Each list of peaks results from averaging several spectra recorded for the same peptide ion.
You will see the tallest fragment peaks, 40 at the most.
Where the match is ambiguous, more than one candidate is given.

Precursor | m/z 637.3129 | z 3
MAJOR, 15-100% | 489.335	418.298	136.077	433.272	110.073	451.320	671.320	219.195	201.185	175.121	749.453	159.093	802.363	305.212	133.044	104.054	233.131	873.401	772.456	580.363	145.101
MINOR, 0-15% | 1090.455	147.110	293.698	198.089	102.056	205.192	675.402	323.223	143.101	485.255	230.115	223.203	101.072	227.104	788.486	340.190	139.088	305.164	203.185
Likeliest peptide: [iTRAQ8plex]-LAPYAGC[Carbamidomethyl]AMGEYFR
Estimated confidence: 0.99
Other contenders: none close
Chemical formula: C79[13C]7H128N21[15N]O23S2
Share of listed intensity explained: 50%
Residues the ladder does not order: P3-Y4, G6-C7, G10-E11, Y12-F13
Matched peaks: [(102.056, "imm E"), (104.054, "imm M"), (133.044, "imm C(cam)"), (136.077, "imm Y"), (175.121, "y1"), (305.164, "y2-NH3"), (305.212, "whole tag"), (418.298, "b1"), (485.255, "y3"), (489.335, "b2"), (671.320, "y5"), (749.453, "b4"), (802.363, "y6"), (873.401, "y7"), (1090.455, "y9")]

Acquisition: Taxon: Escherichia coli. Ions fragmented via HCD.